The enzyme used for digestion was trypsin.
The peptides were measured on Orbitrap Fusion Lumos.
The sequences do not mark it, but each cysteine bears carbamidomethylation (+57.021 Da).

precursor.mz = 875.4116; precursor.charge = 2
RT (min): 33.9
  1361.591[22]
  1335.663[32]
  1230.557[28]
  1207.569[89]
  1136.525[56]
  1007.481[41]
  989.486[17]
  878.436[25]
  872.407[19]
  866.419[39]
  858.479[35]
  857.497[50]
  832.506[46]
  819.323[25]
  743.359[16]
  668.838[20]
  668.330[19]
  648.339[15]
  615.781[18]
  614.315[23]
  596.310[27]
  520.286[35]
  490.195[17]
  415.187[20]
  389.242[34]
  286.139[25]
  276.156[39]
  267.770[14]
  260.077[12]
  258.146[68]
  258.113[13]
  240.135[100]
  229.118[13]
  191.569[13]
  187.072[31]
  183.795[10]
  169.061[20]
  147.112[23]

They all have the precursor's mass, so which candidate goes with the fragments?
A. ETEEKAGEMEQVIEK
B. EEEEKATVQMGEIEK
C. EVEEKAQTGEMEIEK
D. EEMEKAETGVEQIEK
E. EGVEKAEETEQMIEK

EGVEKAEETEQMIEK, listed as E. Counting the matched b and y ions gives 4 for A, 4 for B, 5 for C, 4 for D and 20 for E.

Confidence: confident
Explained peaks: {"y1": 147.112, "y2": 276.156, "y3": 389.242, "y4": 520.286, "y5": 648.339, "y7": 878.436, "y8": 1007.481, "y9": 1136.525, "y10": 1207.569, "y11": 1335.663, "y11(2+)": 668.330, "b2": 187.072, "b3": 286.139, "b4": 415.187, "b6": 614.315, "b7": 743.359, "b8": 872.407, "b11": 1230.557, "b11(2+)": 615.781, "b12": 1361.591, "y8-H2O": 989.486, "b2-H2O": 169.061, "b6-H2O": 596.310, "a3": 258.146, "parent-H2O(2+)": 866.419, "VE internal": 229.118, "y11(2+) 13C": 668.838}